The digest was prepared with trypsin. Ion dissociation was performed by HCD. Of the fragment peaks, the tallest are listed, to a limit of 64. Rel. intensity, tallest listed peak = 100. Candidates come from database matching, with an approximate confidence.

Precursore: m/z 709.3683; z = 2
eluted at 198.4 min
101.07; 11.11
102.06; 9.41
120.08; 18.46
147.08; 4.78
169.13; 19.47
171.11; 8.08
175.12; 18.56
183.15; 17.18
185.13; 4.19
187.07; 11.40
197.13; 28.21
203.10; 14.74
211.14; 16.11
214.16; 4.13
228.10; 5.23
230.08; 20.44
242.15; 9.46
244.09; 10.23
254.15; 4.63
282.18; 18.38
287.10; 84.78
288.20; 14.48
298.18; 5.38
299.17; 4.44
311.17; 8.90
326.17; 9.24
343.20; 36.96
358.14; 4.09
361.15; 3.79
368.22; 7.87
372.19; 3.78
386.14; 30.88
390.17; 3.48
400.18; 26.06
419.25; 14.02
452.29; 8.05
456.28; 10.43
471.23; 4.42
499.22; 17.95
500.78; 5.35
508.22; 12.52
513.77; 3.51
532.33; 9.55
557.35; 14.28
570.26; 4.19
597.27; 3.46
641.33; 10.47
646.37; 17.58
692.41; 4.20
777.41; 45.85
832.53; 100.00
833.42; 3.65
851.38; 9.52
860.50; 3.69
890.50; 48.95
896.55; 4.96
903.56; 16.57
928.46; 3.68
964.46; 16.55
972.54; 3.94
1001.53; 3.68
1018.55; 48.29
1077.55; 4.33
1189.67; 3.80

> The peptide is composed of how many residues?
12 residues in total.

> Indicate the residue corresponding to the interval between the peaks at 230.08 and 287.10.
A residue mass of 57.02, that of glycine (G), matches the observed gap of 57.02.

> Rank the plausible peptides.
[Carbamyl]-GEGLQLMNLMLR - secure

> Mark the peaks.
immonium Q 101.07; immonium E 102.06; y_1 175.12; b_2 230.08; b_3 287.10; y_2 288.20; int. GLQ 299.17; a_4 372.19; b_4 400.18; y_3 419.25; y_4 532.33; b_6 641.33; y_5 646.37; y_6 777.41; y_7 890.50; y_8-NH3 1001.53; y_8 1018.55

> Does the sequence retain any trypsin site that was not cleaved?
Count: 0.